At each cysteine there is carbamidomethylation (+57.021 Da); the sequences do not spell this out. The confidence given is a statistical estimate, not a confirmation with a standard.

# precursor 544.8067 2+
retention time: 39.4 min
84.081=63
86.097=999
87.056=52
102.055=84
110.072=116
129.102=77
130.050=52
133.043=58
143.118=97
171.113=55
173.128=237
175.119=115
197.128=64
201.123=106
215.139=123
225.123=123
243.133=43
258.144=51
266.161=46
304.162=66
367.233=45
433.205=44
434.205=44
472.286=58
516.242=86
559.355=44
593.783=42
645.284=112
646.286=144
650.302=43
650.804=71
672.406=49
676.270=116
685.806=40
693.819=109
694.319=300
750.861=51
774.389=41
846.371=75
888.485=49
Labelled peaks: 86.097 [Imm-L/I]; 173.128 [a2]; 175.119 [y1]; 201.123 [b2]; 87.056 [Imm-N]; 888.485 [y8]; 559.355 [y5]
Putative peptide: SLNSQLVTAR
Conf.: highly likely, 90%
Competing matches: -
Mods: none; Calculated mass: 1087.5986 Da; Mass error: +0.3 ppm; Explained intensity: 38%; Bond coverage: 3 of 9; Protein: Vacuolar ATP synthase subunit D (GL50803_003678, A8BRL1); Position in protein: 45-54; Species: Giardia intestinalis

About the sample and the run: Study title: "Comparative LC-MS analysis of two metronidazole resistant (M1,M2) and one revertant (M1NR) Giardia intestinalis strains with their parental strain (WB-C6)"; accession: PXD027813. The analysed material came from Giardia lamblia ATCC 50803. Trophozoites grown to 80% confluence in TYI-S-33, PBS-washed pellets lysed in octyl glucopyranoside/6 M urea, reduced, alkylated, on-filter trypsin digest; label-free 150 min C18 reversed-phase gradient on Q Exactive Plus Orbitrap. Sample details: material: trophozoite cells; medium: TYI-S-33; strain: WB-C6; genotype: parental, metronidazole sensitive. Cleavage enzyme: trypsin. Recorded with HCD fragmentation (instrument: Q Exactive Plus).